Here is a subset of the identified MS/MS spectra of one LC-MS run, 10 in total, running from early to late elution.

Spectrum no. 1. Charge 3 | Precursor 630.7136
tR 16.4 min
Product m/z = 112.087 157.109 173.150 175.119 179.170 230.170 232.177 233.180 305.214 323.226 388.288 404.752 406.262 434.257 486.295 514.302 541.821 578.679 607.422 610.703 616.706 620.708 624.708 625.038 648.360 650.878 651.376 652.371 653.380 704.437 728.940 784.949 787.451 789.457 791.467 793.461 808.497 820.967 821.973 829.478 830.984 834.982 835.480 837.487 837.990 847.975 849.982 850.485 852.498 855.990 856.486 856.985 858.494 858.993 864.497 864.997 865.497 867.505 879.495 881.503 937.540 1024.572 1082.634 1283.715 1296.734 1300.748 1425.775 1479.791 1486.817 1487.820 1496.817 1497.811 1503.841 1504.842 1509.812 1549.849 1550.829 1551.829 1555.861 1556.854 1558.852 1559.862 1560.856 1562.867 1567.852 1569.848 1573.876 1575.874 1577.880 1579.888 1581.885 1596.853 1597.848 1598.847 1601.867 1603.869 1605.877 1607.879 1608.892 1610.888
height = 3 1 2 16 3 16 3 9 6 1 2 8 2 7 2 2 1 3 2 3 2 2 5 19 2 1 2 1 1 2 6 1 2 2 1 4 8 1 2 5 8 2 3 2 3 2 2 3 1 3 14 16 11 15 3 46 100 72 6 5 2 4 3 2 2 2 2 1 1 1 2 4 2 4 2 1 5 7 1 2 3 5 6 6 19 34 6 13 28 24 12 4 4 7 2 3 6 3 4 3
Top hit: (+304.21)-EK(+304.21)SESNK(+304.21)R
Estimated probability: 90%
Peak labels:
* 175.119 = y1
* 607.422 = y2
* 808.497 = y4
* 404.752 = y4++
* 937.540 = y5
* 1024.572 = y6
* 728.940 = y7++
* 486.295 = y7+++
* 434.257 = b1
* 1082.634 = b4
* 541.821 = b4++
* 1283.715 = b6
* 157.109 = y1-H2O
* 704.437 = y3-NH3
* 791.467 = y4-NH3
* 406.262 = a1
* 624.708 = prec-H2O+++
* 625.038 = prec-NH3+++
* 112.087 = Imm-R-NH3
* 305.214 = intact tag

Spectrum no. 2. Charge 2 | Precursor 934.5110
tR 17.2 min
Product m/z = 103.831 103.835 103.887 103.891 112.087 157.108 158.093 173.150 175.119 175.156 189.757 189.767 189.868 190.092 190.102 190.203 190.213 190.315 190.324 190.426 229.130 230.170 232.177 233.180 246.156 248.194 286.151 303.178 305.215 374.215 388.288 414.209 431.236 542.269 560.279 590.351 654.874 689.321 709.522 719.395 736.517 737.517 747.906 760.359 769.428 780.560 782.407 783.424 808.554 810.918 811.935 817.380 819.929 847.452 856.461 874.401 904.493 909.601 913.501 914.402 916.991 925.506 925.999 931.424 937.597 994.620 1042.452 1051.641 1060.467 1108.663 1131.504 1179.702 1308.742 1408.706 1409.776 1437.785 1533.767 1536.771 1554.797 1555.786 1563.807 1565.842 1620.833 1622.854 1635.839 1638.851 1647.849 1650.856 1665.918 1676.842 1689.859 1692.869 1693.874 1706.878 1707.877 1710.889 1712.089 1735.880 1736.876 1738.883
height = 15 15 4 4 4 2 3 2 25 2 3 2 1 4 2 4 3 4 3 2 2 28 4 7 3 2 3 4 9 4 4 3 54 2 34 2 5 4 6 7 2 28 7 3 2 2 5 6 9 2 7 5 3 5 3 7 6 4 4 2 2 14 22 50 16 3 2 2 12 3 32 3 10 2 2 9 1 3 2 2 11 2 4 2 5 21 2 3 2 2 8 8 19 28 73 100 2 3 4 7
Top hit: (+304.21)-K(+304.21)AEGGGAEEGAGAR
Estimated probability: 99%
Peak labels:
* 175.119 = y1
* 246.156 = y2
* 303.178 = y3
* 374.215 = y4
* 431.236 = y5
* 560.279 = y6
* 689.321 = y7
* 760.359 = y8
* 817.380 = y9
* 874.401 = y10
* 931.424 = y11
* 1060.467 = y12
* 1131.504 = y13
* 737.517 = b1
* 808.554 = b2
* 937.597 = b3
* 994.620 = b4
* 1051.641 = b5
* 1108.663 = b6
* 1179.702 = b7
* 590.351 = b7++
* 1308.742 = b8
* 654.874 = b8++
* 1437.785 = b9
* 719.395 = b9++
* 747.906 = b10++
* 1565.842 = b11
* 783.424 = b11++
* 1622.854 = b12
* 811.935 = b12++
* 847.452 = b13++
* 157.108 = y1-H2O
* 158.093 = y1-NH3
* 229.130 = y2-NH3
* 286.151 = y3-NH3
* 414.209 = y5-NH3
* 542.269 = y6-H2O
* 914.402 = y11-NH3
* 1042.452 = y12-H2O
* 709.522 = a1
* 780.560 = a2
* 909.601 = a3
* 925.506 = prec-H2O++
* 925.999 = prec-NH3++
* 112.087 = Imm-R-NH3
* 305.215 = intact tag

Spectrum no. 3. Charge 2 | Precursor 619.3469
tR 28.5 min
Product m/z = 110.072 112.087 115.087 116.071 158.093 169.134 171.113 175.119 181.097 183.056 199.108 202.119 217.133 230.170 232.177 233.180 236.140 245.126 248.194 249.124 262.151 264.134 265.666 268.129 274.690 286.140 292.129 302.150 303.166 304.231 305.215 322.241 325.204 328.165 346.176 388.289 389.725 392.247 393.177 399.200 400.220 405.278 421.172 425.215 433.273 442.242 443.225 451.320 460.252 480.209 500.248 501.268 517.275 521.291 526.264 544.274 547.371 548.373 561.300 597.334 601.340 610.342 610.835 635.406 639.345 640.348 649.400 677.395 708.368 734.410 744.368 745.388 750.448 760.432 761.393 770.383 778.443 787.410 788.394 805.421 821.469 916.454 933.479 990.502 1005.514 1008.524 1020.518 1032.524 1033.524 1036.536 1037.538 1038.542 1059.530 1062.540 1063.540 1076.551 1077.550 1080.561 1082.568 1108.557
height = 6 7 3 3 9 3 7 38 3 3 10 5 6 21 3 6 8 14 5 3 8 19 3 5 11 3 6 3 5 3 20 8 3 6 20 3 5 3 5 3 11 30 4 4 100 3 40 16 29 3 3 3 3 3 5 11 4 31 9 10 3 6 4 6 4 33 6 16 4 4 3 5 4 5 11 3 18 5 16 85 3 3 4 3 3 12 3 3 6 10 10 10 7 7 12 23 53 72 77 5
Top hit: (+304.21)-QPFTPTSR
Estimated probability: 99%
Peak labels:
* 175.119 = y1
* 262.151 = y2
* 460.252 = y4
* 561.300 = y5
* 708.368 = y6
* 805.421 = y7
* 433.273 = b1
* 677.395 = b3
* 778.443 = b4
* 158.093 = y1-NH3
* 245.126 = y2-NH3
* 346.176 = y3-NH3
* 442.242 = y4-H2O
* 443.225 = y4-NH3
* 544.274 = y5-NH3
* 787.410 = y7-H2O
* 788.394 = y7-NH3
* 760.432 = b4-H2O
* 405.278 = a1
* 649.400 = a3
* 750.448 = a4
* 610.342 = prec-H2O++
* 610.835 = prec-NH3++
* 268.129 = int PTS-H2O
* 286.140 = int PTS
* 112.087 = Imm-R-NH3
* 305.215 = intact tag

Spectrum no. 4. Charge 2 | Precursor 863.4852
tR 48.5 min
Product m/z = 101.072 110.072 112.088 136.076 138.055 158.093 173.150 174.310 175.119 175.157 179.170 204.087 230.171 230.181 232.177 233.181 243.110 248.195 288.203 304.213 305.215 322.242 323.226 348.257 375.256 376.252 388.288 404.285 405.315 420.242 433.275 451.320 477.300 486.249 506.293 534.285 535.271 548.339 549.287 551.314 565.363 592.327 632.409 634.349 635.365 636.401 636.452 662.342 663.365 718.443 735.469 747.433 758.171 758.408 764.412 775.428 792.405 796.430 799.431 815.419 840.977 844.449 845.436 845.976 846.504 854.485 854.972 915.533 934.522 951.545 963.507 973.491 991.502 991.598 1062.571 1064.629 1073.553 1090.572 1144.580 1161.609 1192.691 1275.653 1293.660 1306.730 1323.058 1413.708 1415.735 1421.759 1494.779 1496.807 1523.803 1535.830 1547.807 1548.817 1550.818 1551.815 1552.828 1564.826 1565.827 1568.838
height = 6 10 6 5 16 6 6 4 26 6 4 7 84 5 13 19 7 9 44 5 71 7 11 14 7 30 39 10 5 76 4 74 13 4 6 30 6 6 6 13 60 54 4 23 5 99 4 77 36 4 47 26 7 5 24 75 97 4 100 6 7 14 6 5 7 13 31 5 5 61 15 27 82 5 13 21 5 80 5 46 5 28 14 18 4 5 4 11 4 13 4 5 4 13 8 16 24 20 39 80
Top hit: (+304.21)-DNQLSEVANK(+304.21)
Estimated probability: 99%
Peak labels:
* 451.320 = y1
* 565.363 = y2
* 636.401 = y3
* 735.469 = y4
* 951.545 = y6
* 1064.629 = y7
* 1192.691 = y8
* 1306.730 = y9
* 420.242 = b1
* 534.285 = b2
* 662.342 = b3
* 775.428 = b4
* 991.502 = b6
* 1090.572 = b7
* 1161.609 = b8
* 1275.653 = b9
* 548.339 = y2-NH3
* 718.443 = y4-NH3
* 846.504 = y5-H2O
* 934.522 = y6-NH3
* 758.408 = b4-NH3
* 844.449 = b5-H2O
* 845.436 = b5-NH3
* 973.491 = b6-H2O
* 1073.553 = b7-NH3
* 1144.580 = b8-NH3
* 506.293 = a2
* 634.349 = a3
* 747.433 = a4
* 963.507 = a6
* 1062.571 = a7
* 854.485 = prec-H2O++
* 854.972 = prec-NH3++
* 243.110 = int NQ
* 101.072 = Imm-Q
* 305.215 = intact tag

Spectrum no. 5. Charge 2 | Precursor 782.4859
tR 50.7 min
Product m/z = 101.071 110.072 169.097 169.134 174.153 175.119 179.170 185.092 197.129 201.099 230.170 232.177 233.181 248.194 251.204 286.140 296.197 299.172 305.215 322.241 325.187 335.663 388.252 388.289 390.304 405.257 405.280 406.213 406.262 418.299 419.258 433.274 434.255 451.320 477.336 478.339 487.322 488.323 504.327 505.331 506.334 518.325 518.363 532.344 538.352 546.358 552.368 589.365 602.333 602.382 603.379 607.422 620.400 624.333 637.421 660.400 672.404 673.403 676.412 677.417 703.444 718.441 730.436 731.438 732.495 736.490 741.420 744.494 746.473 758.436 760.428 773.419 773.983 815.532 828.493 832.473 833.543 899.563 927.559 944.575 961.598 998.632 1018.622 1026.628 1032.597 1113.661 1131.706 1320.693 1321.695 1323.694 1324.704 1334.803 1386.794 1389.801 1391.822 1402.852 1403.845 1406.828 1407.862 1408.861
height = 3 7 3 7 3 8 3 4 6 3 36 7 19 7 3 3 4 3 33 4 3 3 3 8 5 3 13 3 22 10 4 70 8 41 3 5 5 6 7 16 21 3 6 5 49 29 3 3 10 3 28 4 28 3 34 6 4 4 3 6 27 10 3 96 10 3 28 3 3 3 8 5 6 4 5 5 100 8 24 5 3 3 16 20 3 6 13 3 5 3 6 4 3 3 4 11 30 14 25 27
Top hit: (+304.21)-QLGQPVVSK(+304.21)
Estimated probability: 90%
Peak labels:
* 451.320 = y1
* 538.352 = y2
* 637.421 = y3
* 736.490 = y4
* 833.543 = y5
* 961.598 = y6
* 1018.622 = y7
* 1131.706 = y8
* 433.274 = b1
* 546.358 = b2
* 603.379 = b3
* 731.438 = b4
* 828.493 = b5
* 927.559 = b6
* 1026.628 = b7
* 1113.661 = b8
* 620.400 = y3-NH3
* 815.532 = y5-H2O
* 944.575 = y6-NH3
* 405.280 = a1
* 518.363 = a2
* 703.444 = a4
* 899.563 = a6
* 998.632 = a7
* 773.983 = prec-NH3++
* 169.134 = int PV-CO
* 197.129 = int PV
* 296.197 = int PVV
* 299.172 = int LGQ
* 325.187 = int QPV
* 101.071 = Imm-Q
* 305.215 = intact tag

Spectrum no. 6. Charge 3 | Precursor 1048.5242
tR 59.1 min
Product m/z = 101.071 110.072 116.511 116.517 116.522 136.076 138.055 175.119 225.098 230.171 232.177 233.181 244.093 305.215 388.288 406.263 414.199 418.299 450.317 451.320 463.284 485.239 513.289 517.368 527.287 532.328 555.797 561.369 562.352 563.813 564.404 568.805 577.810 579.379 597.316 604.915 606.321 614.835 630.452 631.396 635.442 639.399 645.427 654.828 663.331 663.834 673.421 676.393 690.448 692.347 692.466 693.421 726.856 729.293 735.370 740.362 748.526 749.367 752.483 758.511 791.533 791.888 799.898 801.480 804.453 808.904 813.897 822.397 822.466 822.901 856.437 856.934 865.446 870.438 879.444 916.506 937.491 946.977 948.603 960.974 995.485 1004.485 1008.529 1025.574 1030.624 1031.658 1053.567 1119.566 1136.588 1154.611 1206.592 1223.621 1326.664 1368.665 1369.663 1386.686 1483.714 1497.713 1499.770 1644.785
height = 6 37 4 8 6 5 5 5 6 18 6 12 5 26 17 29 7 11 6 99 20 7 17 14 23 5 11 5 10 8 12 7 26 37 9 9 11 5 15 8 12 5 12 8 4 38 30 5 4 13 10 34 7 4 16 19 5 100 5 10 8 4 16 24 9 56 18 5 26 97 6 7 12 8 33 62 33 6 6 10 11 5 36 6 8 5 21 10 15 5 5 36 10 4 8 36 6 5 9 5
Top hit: (+304.21)-TGPIQDHTGDGNFIYSQADENQK(+304.21)
Estimated probability: 99%
Peak labels:
* 451.320 = y1
* 579.379 = y2
* 693.421 = y3
* 822.466 = y4
* 937.491 = y5
* 1008.529 = y6
* 1136.588 = y7
* 1223.621 = y8
* 1386.686 = y9
* 1499.770 = y10
* 995.485 = y15++
* 1369.663 = y22++
* 406.263 = b1
* 463.284 = b2
* 673.421 = b4
* 801.480 = b5
* 916.506 = b6
* 1053.567 = b7
* 527.287 = b7++
* 1154.611 = b8
* 577.810 = b8++
* 606.321 = b9++
* 1326.664 = b10
* 663.834 = b10++
* 692.347 = b11++
* 749.367 = b12++
* 1644.785 = b13
* 822.901 = b13++
* 879.444 = b14++
* 960.974 = b15++
* 1004.485 = b16++
* 561.369 = y2-H2O
* 562.352 = y2-NH3
* 676.393 = y3-NH3
* 804.453 = y4-H2O
* 1119.566 = y7-NH3
* 1206.592 = y8-NH3
* 1368.665 = y9-H2O
* 597.316 = b9-H2O++
* 654.828 = b10-H2O++
* 740.362 = b12-H2O++
* 813.897 = b13-H2O++
* 870.438 = b14-H2O++
* 645.427 = a4
* 1025.574 = a7
* 244.093 = int QD
* 101.071 = Imm-Q
* 110.072 = Imm-H
* 136.076 = Imm-Y
* 305.215 = intact tag

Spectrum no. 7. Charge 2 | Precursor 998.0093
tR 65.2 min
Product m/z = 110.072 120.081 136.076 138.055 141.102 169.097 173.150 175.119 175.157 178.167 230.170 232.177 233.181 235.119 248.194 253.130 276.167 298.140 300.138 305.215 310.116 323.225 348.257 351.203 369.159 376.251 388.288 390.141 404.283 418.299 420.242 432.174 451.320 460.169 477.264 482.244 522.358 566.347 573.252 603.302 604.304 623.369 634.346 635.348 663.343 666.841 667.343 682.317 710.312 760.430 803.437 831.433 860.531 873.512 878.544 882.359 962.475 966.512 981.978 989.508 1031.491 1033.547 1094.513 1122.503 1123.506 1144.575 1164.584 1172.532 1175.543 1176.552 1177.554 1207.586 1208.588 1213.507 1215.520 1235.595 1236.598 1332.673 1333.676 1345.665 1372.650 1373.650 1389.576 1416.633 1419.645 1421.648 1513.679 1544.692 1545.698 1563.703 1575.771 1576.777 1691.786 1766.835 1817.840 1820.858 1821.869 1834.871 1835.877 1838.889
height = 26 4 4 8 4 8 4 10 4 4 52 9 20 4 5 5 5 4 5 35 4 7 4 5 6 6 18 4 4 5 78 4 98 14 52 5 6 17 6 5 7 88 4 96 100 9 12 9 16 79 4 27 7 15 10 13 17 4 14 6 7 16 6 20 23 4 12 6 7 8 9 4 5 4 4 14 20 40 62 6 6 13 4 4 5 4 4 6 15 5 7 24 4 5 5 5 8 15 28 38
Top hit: (+304.21)-DGWPAMC(+57.02)IHGDK(+304.21)
Estimated probability: 99%
Peak labels:
* 451.320 = y1
* 566.347 = y2
* 623.369 = y3
* 760.430 = y4
* 873.512 = y5
* 1033.547 = y6
* 1164.584 = y7
* 1332.673 = y9
* 666.841 = y9++
* 1575.771 = y11
* 420.242 = b1
* 477.264 = b2
* 663.343 = b3
* 831.433 = b5
* 962.475 = b6
* 1122.503 = b7
* 1235.595 = b8
* 1372.650 = b9
* 1544.692 = b11
* 635.348 = a3
* 803.437 = a5
* 1094.513 = a7
* 1207.586 = a8
* 141.102 = int PA-CO
* 169.097 = int PA
* 300.138 = int PAM
* 310.116 = int HGD
* 460.169 = int PAMC(+57.02)
* 573.252 = int PAMC(+57.02)I
* 710.312 = int PAMC(+57.02)IH
* 110.072 = Imm-H
* 305.215 = intact tag
* 667.343 = y9++ isotope
* 1123.506 = b7 isotope
* 1208.588 = a8 isotope
* 1236.598 = b8 isotope
* 1333.676 = y9 isotope

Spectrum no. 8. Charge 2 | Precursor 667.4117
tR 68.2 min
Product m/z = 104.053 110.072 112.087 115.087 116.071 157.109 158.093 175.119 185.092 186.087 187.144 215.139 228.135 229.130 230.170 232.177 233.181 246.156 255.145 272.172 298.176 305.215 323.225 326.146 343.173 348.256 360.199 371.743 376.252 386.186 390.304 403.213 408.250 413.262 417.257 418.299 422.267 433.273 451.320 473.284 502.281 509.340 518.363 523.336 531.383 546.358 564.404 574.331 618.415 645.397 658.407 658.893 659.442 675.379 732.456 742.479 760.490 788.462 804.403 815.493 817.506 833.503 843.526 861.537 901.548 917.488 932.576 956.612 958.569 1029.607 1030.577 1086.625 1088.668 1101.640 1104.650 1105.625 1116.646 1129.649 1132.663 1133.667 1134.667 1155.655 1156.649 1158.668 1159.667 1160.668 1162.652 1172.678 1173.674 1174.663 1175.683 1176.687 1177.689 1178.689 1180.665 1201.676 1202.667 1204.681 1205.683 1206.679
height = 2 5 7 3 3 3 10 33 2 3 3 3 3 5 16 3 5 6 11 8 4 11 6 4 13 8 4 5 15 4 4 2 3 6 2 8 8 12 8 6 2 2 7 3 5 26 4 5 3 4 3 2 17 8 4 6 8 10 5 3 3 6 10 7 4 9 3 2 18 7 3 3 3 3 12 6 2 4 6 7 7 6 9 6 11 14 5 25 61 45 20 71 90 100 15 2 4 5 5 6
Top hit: (+304.21)-AGILTTLNAR
Estimated probability: 99%
Peak labels:
* 175.119 = y1
* 246.156 = y2
* 360.199 = y3
* 473.284 = y4
* 574.331 = y5
* 675.379 = y6
* 788.462 = y7
* 901.548 = y8
* 958.569 = y9
* 376.252 = b1
* 433.273 = b2
* 546.358 = b3
* 659.442 = b4
* 760.490 = b5
* 861.537 = b6
* 1088.668 = b8
* 157.109 = y1-H2O
* 158.093 = y1-NH3
* 229.130 = y2-NH3
* 343.173 = y3-NH3
* 742.479 = b5-H2O
* 843.526 = b6-H2O
* 956.612 = b7-H2O
* 348.256 = a1
* 518.363 = a3
* 658.407 = prec-H2O++
* 658.893 = prec-NH3++
* 112.087 = Imm-R-NH3
* 305.215 = intact tag
Further peaks fit a co-eluting peptide: (+304.21)-LLSNTVMPR, charge 2, m/z 667.89; its peaks: y2 272.172, y3 403.213, y4 502.281, b2 531.383, b3 618.415, b4 732.456, y7 804.403, b5 833.503, y8 917.488, b6 932.576, b8 1160.668

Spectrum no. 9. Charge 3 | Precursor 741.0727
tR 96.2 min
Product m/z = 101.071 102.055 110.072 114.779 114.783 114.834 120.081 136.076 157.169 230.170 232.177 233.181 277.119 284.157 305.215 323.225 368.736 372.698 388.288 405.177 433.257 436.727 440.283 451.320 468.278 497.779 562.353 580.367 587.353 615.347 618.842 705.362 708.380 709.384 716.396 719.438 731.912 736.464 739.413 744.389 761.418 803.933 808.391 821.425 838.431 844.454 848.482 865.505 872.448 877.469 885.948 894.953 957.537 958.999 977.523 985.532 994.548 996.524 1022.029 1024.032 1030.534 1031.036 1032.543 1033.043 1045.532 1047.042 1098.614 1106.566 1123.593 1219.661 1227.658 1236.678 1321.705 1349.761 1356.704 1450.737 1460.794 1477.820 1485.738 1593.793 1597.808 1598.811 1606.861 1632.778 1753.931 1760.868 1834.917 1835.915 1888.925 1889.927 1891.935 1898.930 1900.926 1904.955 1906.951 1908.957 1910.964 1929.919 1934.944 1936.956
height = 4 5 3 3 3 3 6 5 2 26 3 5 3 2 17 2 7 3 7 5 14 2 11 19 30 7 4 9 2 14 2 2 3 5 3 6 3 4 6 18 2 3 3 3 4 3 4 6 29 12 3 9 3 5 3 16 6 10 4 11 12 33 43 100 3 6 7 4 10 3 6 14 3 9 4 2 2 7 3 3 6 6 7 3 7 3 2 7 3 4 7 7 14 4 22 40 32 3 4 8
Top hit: (+304.21)-YFEQLLEEEREK(+304.21)
Estimated probability: 99%
Peak labels:
* 451.320 = y1
* 580.367 = y2
* 736.464 = y3
* 368.736 = y3++
* 865.505 = y4
* 433.257 = y4++
* 994.548 = y5
* 497.779 = y5++
* 1123.593 = y6
* 1236.678 = y7
* 618.842 = y7++
* 1349.761 = y8
* 1477.820 = y9
* 739.413 = y9++
* 1606.861 = y10
* 803.933 = y10++
* 1753.931 = y11
* 877.469 = y11++
* 468.278 = b1
* 615.347 = b2
* 744.389 = b3
* 872.448 = b4
* 985.532 = b5
* 1098.614 = b6
* 1227.658 = b7
* 1356.704 = b8
* 1485.738 = b9
* 821.425 = b10++
* 885.948 = b11++
* 562.353 = y2-H2O
* 719.438 = y3-NH3
* 848.482 = y4-NH3
* 977.523 = y5-NH3
* 1106.566 = y6-NH3
* 1219.661 = y7-NH3
* 1460.794 = y9-NH3
* 440.283 = a1
* 587.353 = a2
* 716.396 = a3
* 844.454 = a4
* 957.537 = a5
* 405.177 = int FEQ
* 101.071 = Imm-Q
* 102.055 = Imm-E
* 120.081 = Imm-F
* 136.076 = Imm-Y
* 305.215 = intact tag

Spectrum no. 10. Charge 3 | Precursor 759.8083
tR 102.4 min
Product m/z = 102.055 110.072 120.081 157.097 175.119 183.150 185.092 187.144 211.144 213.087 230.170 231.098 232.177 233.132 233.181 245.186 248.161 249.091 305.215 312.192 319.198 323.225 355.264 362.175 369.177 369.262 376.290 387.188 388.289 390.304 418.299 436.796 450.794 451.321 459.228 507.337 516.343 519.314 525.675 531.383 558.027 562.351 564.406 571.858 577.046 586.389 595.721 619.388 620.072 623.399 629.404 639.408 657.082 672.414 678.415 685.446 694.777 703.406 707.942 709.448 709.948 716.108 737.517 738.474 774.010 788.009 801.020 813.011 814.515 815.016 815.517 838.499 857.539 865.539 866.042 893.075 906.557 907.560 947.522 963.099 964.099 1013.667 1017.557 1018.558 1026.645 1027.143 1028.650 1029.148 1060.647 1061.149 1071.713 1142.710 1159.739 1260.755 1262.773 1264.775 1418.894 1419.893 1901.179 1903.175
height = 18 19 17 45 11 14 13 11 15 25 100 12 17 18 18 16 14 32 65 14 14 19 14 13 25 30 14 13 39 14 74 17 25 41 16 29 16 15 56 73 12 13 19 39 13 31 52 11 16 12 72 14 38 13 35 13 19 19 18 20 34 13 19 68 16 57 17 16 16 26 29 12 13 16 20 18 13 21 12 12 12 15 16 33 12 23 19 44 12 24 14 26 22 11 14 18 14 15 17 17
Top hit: (+304.21)-K(+304.21)YLEK(+304.21)PITM(+15.99)LL
Estimated probability: 90%
Peak labels:
* 245.186 = y2
* 703.406 = y6
* 737.517 = b1
* 369.262 = b1++
* 450.794 = b2++
* 1013.667 = b3
* 507.337 = b3++
* 1142.710 = b4
* 571.858 = b4++
* 788.009 = b5++
* 893.075 = b7++
* 639.408 = y6-CH4SO
* 1071.713 = y7-CH4SO
* 738.474 = prec-CH4SO+++
* 102.055 = Imm-E
* 305.215 = intact tag

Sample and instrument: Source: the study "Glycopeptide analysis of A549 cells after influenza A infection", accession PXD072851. Cells lysed in strong lysis buffer, trypsin digestion, TMT labelling, glycopeptide enrichment with phenylboronic acid beads (glyco proteome), off-line pre-fractionation, nano-LC-MS/MS on Orbitrap (Q Exactive Plus / Exploris 480). Experimental condition: organism: Homo sapiens; influenza A virus; strain: A549; material: cells; fraction: F13. Proteolytic enzyme: trypsin. These are HCD spectra.